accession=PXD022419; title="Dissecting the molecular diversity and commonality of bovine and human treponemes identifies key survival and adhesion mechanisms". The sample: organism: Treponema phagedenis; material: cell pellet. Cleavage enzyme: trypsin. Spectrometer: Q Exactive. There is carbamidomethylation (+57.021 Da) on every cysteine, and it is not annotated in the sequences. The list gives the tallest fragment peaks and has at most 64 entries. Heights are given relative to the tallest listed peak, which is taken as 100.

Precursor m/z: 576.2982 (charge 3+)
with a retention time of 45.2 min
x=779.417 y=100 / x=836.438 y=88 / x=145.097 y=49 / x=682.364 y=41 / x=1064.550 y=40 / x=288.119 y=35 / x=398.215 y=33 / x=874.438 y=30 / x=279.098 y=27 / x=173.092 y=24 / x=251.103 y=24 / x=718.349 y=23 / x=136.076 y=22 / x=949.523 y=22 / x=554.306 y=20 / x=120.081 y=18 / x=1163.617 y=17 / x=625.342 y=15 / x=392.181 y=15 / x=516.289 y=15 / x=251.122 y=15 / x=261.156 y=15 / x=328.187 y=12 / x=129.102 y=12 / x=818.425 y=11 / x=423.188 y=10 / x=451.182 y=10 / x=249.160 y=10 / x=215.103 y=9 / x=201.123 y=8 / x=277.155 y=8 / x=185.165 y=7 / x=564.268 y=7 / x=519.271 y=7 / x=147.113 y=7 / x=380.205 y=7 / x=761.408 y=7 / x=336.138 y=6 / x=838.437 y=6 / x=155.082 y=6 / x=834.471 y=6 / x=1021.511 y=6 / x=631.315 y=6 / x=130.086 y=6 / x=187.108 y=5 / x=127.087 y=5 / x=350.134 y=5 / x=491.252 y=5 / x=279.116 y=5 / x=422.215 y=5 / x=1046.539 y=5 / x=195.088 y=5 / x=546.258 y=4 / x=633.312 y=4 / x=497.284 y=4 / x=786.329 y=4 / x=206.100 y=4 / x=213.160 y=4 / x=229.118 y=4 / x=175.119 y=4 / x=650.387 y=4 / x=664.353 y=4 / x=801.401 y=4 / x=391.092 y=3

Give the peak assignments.
147.113: y1 +K; 261.156: y3 +GG; 398.215: y4 +H; 497.284: y5 +V; 554.306: y6 +G; 625.342: y7 +A; 682.364: y8 +G; 779.417: y9 +P; 836.438: y10 +G; 949.523: y11 +L; 1064.550: y12 +D; 1163.617: y13 +V; 173.092: b2 +TA; 288.119: b3 +D; 451.182: b4 +Y; 564.268: b5 +I; 129.102: y1-H2O; 130.086: y1-NH3; 187.108: y2-NH3; 380.205: y4-H2O; 1046.539: y12-H2O; 155.082: b2-H2O; 546.258: b5-H2O; 145.097: a2; 423.188: a4; 185.165: IV-CO internal; 195.088: HG internal; 201.123: DL-CO internal; 213.160: IV internal; 215.103: VD internal; 229.118: DL internal; 249.160: YI-CO internal; 251.103: DY-CO internal; 277.155: YI internal; 279.098: DY internal; 328.187: IVD internal; 350.134: ADY internal; 392.181: DYI internal; 491.252: DYIV internal; 519.271: PGAGVH internal; 136.076: imm. Y

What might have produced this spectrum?
TADYIVDLGPGAGVHGGK
P(correct): 99%
Other candidates: n/a

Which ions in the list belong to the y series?
y1, y3, y4, y5, y6, y7, y8, y9, y10, y11, y12 and y13.